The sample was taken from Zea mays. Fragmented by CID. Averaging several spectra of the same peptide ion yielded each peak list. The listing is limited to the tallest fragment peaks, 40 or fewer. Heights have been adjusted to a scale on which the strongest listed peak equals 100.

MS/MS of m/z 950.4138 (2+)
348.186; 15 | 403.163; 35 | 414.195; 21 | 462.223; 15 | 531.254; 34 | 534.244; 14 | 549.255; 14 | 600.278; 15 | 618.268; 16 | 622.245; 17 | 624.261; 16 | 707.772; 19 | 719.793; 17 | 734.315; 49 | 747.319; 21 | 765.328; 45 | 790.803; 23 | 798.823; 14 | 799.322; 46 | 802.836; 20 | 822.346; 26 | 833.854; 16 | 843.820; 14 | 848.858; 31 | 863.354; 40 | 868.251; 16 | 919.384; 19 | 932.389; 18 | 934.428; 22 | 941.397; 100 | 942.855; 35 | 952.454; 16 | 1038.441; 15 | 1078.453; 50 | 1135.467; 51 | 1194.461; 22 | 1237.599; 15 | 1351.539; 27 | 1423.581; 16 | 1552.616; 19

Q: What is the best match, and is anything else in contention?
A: {"GFVGTSSEGSQEEQENSK": "99%"}

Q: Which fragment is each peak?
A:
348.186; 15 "y3+" | 403.163; 35 "unknown" | 414.195; 21 "unknown" | 462.223; 15 "b5+" | 531.254; 34 "b6-H2O+" | 534.244; 14 "unknown" | 549.255; 14 "b6+" | 600.278; 15 "unknown" | 618.268; 16 "b7-H2O+" | 622.245; 17 "unknown" | 624.261; 16 "y11-NH3++" | 707.772; 19 "unknown" | 719.793; 17 "y13++" | 734.315; 49 "y6+" | 747.319; 21 "b8-H2O+" | 765.328; 45 "b8+" | 790.803; 23 "unknown" | 798.823; 14 "y15++" | 799.322; 46 "unknown" | 802.836; 20 "unknown" | 822.346; 26 "b9+" | 833.854; 16 "unknown" | 843.820; 14 "unknown" | 848.858; 31 "unknown" | 863.354; 40 "y7+" | 868.251; 16 "unknown" | 919.384; 19 "unknown" | 932.389; 18 "unknown" | 934.428; 22 "unknown" | 941.397; 100 "prec-H2O++" | 942.855; 35 "unknown" | 952.454; 16 "unknown" | 1038.441; 15 "unknown" | 1078.453; 50 "y9+" | 1135.467; 51 "y10+" | 1194.461; 22 "unknown" | 1237.599; 15 "unknown" | 1351.539; 27 "y12+" | 1423.581; 16 "b14+" | 1552.616; 19 "b15+"

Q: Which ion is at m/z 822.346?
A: The peak at m/z 822.346 is the ion b9+, which here means the first 9 residues (GFVGTSSEG), charge 1+.